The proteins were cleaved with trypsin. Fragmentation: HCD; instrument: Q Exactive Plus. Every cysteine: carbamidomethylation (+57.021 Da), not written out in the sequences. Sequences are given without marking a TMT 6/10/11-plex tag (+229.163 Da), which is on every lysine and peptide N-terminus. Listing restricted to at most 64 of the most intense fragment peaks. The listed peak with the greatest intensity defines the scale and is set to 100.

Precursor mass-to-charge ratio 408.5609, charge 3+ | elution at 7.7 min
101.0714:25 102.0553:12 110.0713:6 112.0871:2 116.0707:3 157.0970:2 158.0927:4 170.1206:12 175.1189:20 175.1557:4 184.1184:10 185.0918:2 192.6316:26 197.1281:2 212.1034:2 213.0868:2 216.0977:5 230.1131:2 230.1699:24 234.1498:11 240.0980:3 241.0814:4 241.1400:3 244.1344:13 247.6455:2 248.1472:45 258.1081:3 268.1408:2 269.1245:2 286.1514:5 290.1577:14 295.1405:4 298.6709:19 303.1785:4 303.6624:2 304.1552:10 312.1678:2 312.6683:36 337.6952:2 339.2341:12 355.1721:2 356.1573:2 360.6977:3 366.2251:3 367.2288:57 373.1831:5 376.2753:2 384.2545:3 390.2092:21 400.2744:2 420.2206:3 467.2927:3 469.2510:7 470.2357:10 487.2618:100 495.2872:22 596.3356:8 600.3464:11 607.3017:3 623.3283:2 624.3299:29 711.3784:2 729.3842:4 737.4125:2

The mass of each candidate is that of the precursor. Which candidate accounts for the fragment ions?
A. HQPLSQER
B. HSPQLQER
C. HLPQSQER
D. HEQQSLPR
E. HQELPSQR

E, namely HQELPSQR. Ion matches (b and y): 6 for A, 3 for B, 3 for C, 7 for D and 14 for E.

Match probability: 99%
What each peak is: 487.2618 -> y4, 367.2288 -> b1, 248.1472 -> b2²⁺, 312.6683 -> b3²⁺, 624.3299 -> b3, 101.0714 -> imm(Q), 230.1699 -> cleaved tag, 495.2872 -> b2, 390.2092 -> y3, 175.1189 -> y1, 244.1344 -> y4²⁺, 102.0553 -> imm(E), 339.2341 -> a1, 600.3464 -> y5, 470.2357 -> y4-NH3, 184.1184 -> b1²⁺, 304.1552 -> b3-NH3²⁺, 596.3356 -> a3, 469.2510 -> y4-H2O, 110.0713 -> imm(H), 373.1831 -> y3-NH3, 286.1514 -> y2-NH3, 216.0977 -> int SQ, 303.1785 -> y2, 158.0927 -> y1-NH3, 729.3842 -> y6, 467.2927 -> a2, 258.1081 -> int QE, 240.0980 -> int QE-H2O, 607.3017 -> b3-NH3, 360.6977 -> b4-NH3²⁺, 420.2206 -> y7-H2O²⁺, 737.4125 -> b4, 112.0871 -> imm(R-NH3), 230.1131 -> int QE-CO, 157.0970 -> int PS-CO, 185.0918 -> int PS, 303.6624 -> b3-H2O²⁺, 711.3784 -> y6-H2O